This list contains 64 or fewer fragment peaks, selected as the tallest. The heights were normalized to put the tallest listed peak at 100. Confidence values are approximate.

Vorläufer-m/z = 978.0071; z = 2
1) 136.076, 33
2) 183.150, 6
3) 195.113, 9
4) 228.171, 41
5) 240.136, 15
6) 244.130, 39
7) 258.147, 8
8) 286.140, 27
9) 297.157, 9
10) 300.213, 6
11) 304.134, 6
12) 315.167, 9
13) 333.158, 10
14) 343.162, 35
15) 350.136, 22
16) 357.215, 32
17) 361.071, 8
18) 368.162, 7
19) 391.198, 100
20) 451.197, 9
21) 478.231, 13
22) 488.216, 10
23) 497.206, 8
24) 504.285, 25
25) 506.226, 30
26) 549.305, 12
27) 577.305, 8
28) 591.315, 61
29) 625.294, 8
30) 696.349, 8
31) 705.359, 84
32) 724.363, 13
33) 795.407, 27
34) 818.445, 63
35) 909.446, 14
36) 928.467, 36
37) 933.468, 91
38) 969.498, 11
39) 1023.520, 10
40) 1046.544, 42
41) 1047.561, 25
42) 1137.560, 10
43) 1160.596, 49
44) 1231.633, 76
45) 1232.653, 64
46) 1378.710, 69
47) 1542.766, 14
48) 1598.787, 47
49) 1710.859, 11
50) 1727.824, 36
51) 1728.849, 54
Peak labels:
  244.130 y2 +D[Dehydrated]K
  391.198 y3 +F
  504.285 y4 +L
  591.315 y5 +S
  705.359 y6 +N
  818.445 y7 +I
  933.468 y8 +D
  1046.544 y9 +I
  1160.596 y10 +N
  1231.633 y11 +A
  1378.710 y12 +F
  1598.787 y14 +GY
  1727.824 y15 +E
  928.467 y16 2+ +K
  228.171 b2 +VK
  357.215 b3 +E
  577.305 b5 +GY
  724.363 b6 +F
  795.407 b7 +A
  909.446 b8 +N
  1137.560 b10 +ID
  549.305 a5
  969.498 prec-NH3 2+
  240.136 int. KE-H2O
  258.147 int. KE
  297.157 int. KEG-H2O
  315.167 int. KEG
  333.158 int. FAN
  343.162 int. NID
  350.136 int. EGY
  368.162 int. GYF
  478.231 int. KEGY
  497.206 int. EGYF
  136.076 imm(Y)
First choice: VKEGYFANIDINSLFD[Dehydrated]K
Certainty: fairly high
Not ruled out: none
Modifications: dehydration on D16 | Formula: C91H135N21O27 | Monoisotopic mass: 1953.9836 Da | Error: +8.2 ppm | Intensity explained: 79% | Bonds covered: 14 of 16 | From protein: PH domain-containing protein DDB_G0275795 (DDB_G0275795, Q1ZXL0) | Protein positions: 770-786 | Species: Dictyostelium discoideum | Observed mass: 1954.000 Da | Stretches of unproven order: G4-Y5, D16-K17

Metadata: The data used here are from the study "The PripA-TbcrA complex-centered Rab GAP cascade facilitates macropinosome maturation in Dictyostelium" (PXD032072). In terms of species, the sample is from Dictyostelium discoideum. Proteins were digested with trypsin. Instrument used: Q Exactive. Fragmentation used: HCD.